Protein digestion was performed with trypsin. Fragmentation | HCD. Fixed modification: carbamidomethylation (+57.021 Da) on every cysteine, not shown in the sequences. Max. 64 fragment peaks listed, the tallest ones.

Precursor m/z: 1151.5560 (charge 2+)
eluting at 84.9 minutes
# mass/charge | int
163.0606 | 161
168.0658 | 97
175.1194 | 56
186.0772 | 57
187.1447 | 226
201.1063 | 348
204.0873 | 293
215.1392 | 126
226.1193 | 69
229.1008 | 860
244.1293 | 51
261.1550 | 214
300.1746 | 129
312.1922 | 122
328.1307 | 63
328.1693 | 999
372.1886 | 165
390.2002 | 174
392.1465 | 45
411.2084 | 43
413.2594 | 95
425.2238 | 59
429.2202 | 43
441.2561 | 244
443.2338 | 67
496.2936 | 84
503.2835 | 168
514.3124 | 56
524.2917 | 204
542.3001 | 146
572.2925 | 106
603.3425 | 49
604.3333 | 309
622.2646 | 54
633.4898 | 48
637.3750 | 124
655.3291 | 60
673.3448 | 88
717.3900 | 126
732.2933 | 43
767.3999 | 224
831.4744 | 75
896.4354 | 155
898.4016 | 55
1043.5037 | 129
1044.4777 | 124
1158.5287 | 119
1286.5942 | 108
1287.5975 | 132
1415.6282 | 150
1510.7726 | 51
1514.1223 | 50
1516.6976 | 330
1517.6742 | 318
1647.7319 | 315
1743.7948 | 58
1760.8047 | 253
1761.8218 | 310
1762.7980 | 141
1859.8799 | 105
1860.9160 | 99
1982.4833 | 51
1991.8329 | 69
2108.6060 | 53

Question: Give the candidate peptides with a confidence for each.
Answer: TLPMVLMTEQDFEYTLENK
Est. probability: 0.99

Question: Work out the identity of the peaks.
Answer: y(2) at 261.16, y(3) at 390.20, y(4) at 503.28, y(5) at 604.33, y(6) at 767.40, y(7) at 896.44, y(8) at 1043.50, y(9) at 1158.53, y(10) at 1286.59, y(11) at 1415.63, y(12) at 1516.70, y(13) at 1647.73, y(14) at 1760.80, y(15) at 1859.88, y(17)^2 at 1044.48, b(2) at 215.14, b(3) at 312.19, b(4) at 443.23, b(5) at 542.30, y(2)-17 at 244.13, y(3)-18 at 372.19, y(14)-17 at 1743.79, b(4)-18 at 425.22, b(5)-18 at 524.29, b(6)-18 at 637.38, a(2) at 187.14, internal PM-28 at 201.11, internal PM at 229.10, internal PMV at 328.17, internal DFE at 392.15, internal LPMV at 441.26, internal PMVLM at 572.29, internal PMVLMT at 673.34, y(10)+i at 1287.60, y(14)+i at 1761.82

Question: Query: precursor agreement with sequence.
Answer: +2.9 ppm, based on a calculated m/z of 1151.5527.

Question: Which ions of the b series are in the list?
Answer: b2, b3, b4 and b5.

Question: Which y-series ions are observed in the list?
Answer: y2, y3, y4, y5, y6, y7, y8, y9, y10, y11, y12, y13, y14, y15 and y17.

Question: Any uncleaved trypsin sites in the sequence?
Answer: It has none.